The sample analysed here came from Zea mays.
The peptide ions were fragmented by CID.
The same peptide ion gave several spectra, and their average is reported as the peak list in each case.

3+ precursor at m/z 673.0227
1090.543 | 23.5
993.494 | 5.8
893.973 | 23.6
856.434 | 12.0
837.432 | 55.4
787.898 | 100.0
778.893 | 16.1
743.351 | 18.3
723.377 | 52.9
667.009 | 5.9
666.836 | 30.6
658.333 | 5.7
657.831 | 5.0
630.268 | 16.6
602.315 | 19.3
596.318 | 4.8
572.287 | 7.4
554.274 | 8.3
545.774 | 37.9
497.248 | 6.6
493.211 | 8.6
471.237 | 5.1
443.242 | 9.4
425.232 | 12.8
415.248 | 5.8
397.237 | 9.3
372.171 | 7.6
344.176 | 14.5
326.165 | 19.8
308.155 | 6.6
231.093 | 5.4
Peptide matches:
1. ETLVELELPHLLHSC[+57.0215]AR - firm
Mods: carbamidomethylation on C15; Elemental formula: C88H145N25O27S; Calculated monoisotopic mass: 2016.0462 Da; Bonds covered: 12 of 16; Residues whose order the peaks leave open: E1-T2, S14-R17
Fragment ions:
  493.211 y4
  630.268 y5
  743.351 y6
  856.434 y7
  993.494 y8
  497.248 y8(2+)
  1090.543 y9
  545.774 y9(2+)
  602.315 y10(2+)
  666.836 y11(2+)
  723.377 y12(2+)
  787.898 y13(2+)
  837.432 y14(2+)
  893.973 y15(2+)
  596.318 y15(3+)
  231.093 b2
  344.176 b3
  443.242 b4
  572.287 b5
  657.831 y11-H2O(2+)
  778.893 y13-H2O(2+)
  326.165 b3-H2O
  425.232 b4-H2O
  554.274 b5-H2O
  415.248 a4
  667.009 parent-H2O(3+)
  372.171 int ELE
  471.237 int VELE
  658.333 y11-H2O(2+) 13C